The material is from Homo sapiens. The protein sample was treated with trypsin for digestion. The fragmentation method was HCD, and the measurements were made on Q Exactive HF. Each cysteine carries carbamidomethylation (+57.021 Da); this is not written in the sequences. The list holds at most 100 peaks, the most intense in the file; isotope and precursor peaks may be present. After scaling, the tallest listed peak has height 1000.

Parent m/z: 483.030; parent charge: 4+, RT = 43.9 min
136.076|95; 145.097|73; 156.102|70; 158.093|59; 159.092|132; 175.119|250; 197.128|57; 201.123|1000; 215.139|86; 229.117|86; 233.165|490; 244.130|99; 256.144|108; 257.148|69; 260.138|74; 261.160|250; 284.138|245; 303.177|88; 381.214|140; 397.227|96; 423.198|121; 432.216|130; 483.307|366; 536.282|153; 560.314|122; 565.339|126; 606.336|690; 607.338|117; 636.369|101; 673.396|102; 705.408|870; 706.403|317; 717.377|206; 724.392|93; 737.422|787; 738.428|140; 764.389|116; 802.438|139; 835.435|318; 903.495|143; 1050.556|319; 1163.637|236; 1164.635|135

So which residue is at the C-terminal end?
Arginine (R).

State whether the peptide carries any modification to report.
Negative.

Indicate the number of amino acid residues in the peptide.
Residues: 16.

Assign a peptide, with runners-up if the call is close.
GALLKPWLFTEIKEQR [very strong, 99%]

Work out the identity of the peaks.
b5-H2O^2 at 233.165, y8 at 1050.556, y1 at 175.119, y9 at 1163.637, y7 at 903.495, y6 at 802.438, y9 iso1 at 1164.635, imm. W at 159.092, y3 at 432.216, y4 at 560.314, y5 at 673.396, y2 at 303.177, y1-NH3 at 158.093

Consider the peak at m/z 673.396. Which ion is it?
The signal at m/z 673.396 is annotated y5: the last 5 residues (IKEQR), charge 1+.